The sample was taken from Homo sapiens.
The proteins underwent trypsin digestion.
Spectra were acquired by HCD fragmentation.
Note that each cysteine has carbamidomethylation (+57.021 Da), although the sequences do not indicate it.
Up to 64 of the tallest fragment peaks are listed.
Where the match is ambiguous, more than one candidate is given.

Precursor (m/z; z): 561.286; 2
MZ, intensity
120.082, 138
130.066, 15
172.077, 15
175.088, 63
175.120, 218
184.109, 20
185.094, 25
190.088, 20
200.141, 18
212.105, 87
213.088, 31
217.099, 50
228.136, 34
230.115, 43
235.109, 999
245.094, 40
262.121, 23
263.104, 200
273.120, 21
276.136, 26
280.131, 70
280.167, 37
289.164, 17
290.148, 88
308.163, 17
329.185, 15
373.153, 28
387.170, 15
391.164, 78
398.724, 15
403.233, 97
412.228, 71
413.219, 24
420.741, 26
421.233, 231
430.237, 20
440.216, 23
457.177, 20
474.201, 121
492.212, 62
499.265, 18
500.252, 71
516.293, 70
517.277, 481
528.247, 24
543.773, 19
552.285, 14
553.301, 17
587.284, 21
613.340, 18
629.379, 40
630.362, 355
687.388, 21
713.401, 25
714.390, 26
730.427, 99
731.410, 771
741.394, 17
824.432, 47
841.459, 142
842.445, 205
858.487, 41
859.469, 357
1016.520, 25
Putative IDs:
  DFQTINLN(+0.98)R (99%)
Modified residues: deamidation on N8; Molecular formula: C48H76N14O17; Share of listed intensity explained: 83%; Taxon: Homo sapiens; Precursor neutral mass: 1120.557 Da
Fragment annotation: y1 at 175.120, y2 at 290.148, y3 at 403.233, y4 at 517.277, y5 at 630.362, y6 at 731.410, y7 at 859.469, y7(2+) at 430.237, b2 at 263.104, b3 at 391.164, b4 at 492.212, y2-17 at 273.120, y4-18 at 499.265, y4-17 at 500.252, y5-17 at 613.340, y6-18 at 713.401, y6-17 at 714.390, y7-18 at 841.459, y7-17 at 842.445, y7-18(2+) at 421.233, b2-18 at 245.094, b3-18 at 373.153, b4-18 at 474.201, b5-18 at 587.284, a2 at 235.109, prec-18(2+) at 552.285, int IN-28 at 200.141, int QT-18 at 212.105, int IN at 228.136, int QT at 230.115, int FQ at 276.136, int TIN at 329.185, imm(F) at 120.082